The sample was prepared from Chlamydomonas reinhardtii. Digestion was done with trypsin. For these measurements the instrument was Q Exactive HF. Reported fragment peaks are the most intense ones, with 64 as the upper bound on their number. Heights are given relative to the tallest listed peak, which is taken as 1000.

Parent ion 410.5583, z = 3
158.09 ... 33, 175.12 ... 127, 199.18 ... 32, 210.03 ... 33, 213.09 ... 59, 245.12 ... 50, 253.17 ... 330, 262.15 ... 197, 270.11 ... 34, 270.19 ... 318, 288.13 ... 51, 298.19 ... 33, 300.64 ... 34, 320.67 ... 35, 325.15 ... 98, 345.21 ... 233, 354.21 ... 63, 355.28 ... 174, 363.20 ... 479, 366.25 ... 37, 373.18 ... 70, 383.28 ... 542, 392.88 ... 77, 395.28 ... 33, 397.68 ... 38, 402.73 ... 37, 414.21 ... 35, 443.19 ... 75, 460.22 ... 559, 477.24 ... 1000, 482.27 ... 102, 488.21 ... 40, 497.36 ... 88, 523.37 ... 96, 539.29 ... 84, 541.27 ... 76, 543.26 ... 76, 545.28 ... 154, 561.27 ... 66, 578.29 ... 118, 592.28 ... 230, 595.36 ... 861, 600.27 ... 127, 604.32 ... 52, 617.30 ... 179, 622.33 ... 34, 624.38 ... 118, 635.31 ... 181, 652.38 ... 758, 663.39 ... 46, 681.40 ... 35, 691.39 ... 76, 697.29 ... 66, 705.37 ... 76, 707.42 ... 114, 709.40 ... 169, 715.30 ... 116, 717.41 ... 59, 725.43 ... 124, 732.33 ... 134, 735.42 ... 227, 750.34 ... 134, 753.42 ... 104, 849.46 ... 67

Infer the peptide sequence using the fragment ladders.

Since the precursor at m/z 410.5583 has charge 3+, its neutral mass is 1228.653 Da.

The y-ion series, read from the C-terminus, with a start of 19.018 (water plus a proton):
y1 175.12: +156.10 = R
y2 262.15: +87.03 = S
y3 363.20: +101.05 = T
y4 477.24: +114.04 = N
y5 578.29: +101.05 = T
y6 635.31: +57.02 = G
y7 750.34: +115.03 = D
Gap from the last y ion to MH+: 479.32 = residues not identified by this step

b ladder (N-terminus first), start = proton (1.007):
b2 270.19: +269.18 = a mass that would fit L/I + R
b3 383.28: +113.09 = L/I
b5 595.36: +212.08 = a mass that would fit D + P
b6 652.38: +57.02 = G
b7 753.42: +101.04 = T

Joining the ladders at b 383.28 and y 750.34: 97.05 = P

Combined: [gap 269.18]LPDGTNTSR. These steps give only the mass of each gap. L = Leu or Ile.

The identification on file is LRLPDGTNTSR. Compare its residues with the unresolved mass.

LR weighs 269.185, for the gap of 269.18.
The whole peptide comes to 1228.652 Da, against 1228.653 measured.

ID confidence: near certain
Explained peaks:
m/z 158.09: y1-NH3+
m/z 175.12: y1+
m/z 213.09: int PD
m/z 245.12: y2-NH3+
m/z 253.17: b2-NH3+
m/z 262.15: y2+
m/z 270.11: int PDG
m/z 270.19: b2+
m/z 355.28: a3+
m/z 363.20: y3+
m/z 366.25: b3-NH3+
m/z 383.28: b3+
m/z 460.22: y4-NH3+
m/z 477.24: y4+
m/z 482.27: int RLPD
m/z 561.27: y5-NH3+
m/z 578.29: y5+
m/z 595.36: b5+
m/z 617.30: y6-H2O+
m/z 624.38: a6+
m/z 635.31: y6+
m/z 652.38: b6+
m/z 725.43: a7+
m/z 732.33: y7-H2O+
m/z 735.42: b7-H2O+
m/z 750.34: y7+
m/z 753.42: b7+
m/z 849.46: b8-H2O+